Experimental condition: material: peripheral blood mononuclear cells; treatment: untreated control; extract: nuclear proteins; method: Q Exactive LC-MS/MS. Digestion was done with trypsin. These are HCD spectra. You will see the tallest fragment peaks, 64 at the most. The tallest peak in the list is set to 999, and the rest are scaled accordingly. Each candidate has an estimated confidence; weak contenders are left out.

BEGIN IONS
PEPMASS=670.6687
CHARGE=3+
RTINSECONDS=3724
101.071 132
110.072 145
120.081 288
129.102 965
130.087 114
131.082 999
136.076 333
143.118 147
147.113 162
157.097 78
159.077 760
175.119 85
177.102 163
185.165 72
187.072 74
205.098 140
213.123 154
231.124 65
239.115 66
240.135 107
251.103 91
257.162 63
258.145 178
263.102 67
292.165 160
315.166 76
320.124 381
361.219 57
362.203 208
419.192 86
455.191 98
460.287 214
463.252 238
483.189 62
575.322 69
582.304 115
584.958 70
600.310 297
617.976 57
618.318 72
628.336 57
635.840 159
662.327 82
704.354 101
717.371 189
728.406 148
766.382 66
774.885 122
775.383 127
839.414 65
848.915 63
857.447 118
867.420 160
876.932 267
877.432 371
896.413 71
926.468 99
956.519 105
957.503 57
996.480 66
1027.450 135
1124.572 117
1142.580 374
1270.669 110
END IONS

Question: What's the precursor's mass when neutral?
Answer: Evaluating 3 × (m/z − 1.00728) gives 2008.984 Da.

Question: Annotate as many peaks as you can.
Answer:
* 101.071 = immonium Q
* 110.072 = immonium H
* 120.081 = immonium F
* 129.102 = y1-H2O
* 130.087 = y1-NH3
* 131.082 = a2
* 136.076 = immonium Y
* 147.113 = y1
* 157.097 = int(VG)
* 159.077 = b2
* 177.102 = int(GF-CO)
* 187.072 = int(GE)
* 205.098 = int(GF)
* 239.115 = int(HT)
* 240.135 = b3-H2O
* 257.162 = y2-H2O
* 258.145 = b3
* 263.102 = int(FD)
* 292.165 = int(YK)
* 315.166 = b4
* 320.124 = int(GFD)
* 362.203 = y3
* 419.192 = int(VGFD)
* 463.252 = y4
* 483.189 = int(GFDY)
* 582.304 = y5-H2O
* 584.958 = y15+++
* 600.310 = y5
* 617.976 = y16+++
* 635.840 = y11++
* 717.371 = y12++
* 728.406 = y6
* 774.885 = y13++
* 775.383 = y13++ M+1
* 839.414 = y14-H2O++
* 857.447 = y7
* 876.932 = y15++
* 877.432 = y15++ M+1
* 926.468 = y16++
* 956.519 = y8
* 1124.572 = y10-H2O
* 1142.580 = y10
* 1270.669 = y11

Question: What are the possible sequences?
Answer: SAVGFDYKGEVEKHTSQK
Reliability: very strong
Runners-up: none